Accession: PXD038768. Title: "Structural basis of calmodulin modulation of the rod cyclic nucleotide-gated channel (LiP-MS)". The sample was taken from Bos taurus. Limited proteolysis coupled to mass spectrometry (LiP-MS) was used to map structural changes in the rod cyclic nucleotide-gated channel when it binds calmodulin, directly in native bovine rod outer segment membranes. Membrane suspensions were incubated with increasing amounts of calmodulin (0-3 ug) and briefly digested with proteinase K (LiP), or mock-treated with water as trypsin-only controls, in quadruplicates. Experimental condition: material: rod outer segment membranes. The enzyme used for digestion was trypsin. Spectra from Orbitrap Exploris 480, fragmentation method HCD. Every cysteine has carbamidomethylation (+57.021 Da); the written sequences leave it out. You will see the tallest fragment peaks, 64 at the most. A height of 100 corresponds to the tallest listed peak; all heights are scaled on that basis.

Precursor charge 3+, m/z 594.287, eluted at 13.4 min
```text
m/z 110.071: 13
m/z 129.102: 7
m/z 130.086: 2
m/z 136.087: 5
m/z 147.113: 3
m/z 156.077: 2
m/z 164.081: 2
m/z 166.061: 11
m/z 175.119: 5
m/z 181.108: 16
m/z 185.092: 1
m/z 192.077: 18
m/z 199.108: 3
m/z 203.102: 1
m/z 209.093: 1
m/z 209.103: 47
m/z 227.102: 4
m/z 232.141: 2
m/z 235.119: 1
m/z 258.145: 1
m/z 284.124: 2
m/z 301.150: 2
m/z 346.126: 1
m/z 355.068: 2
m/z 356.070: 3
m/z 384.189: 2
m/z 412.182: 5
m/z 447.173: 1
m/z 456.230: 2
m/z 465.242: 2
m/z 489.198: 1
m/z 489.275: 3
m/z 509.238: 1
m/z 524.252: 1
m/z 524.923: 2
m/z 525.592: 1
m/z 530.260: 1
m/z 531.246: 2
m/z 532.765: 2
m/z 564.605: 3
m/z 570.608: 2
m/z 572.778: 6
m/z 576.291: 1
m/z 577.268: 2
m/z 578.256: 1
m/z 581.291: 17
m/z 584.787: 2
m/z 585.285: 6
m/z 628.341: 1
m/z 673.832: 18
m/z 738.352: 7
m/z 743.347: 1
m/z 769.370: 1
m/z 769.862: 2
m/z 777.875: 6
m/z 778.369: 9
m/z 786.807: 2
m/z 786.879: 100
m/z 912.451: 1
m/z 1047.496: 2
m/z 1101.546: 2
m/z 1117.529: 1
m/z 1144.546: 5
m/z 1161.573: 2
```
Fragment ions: 175.119 -> y1; 456.230 -> y4; 532.765 -> y9^2+; 1161.573 -> y10; 581.291 -> y10^2+; 673.832 -> y12^2+; 738.352 -> y13^2+; 786.879 -> y14^2+; 524.923 -> y14^3+; 570.608 -> y15^3+; 209.103 -> b2; 1047.496 -> y9-NH3; 524.252 -> y9-NH3^2+; 1144.546 -> y10-NH3; 572.778 -> y10-NH3^2+; 777.875 -> y14-H2O^2+; 778.369 -> y14-NH3^2+; 181.108 -> a2; 199.108 -> int(PE-CO); 209.093 -> int(PE-H2O); 227.102 -> int(PE); 235.119 -> int(HP); 284.124 -> int(PEG); 412.182 -> int(PEGQ); 509.238 -> int(PEGQP); 110.071 -> immonium H
Call: AHPEGQPPPEREGHSR (0.99)
Explained intensity: 73%
Backbone bonds with an ion: 8 of 15
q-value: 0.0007
Organism: Bos taurus
Precursor neutral mass: 1779.839 Da
Order not fixed by the main ion series: G5-Q6, P8-E12, G13-S15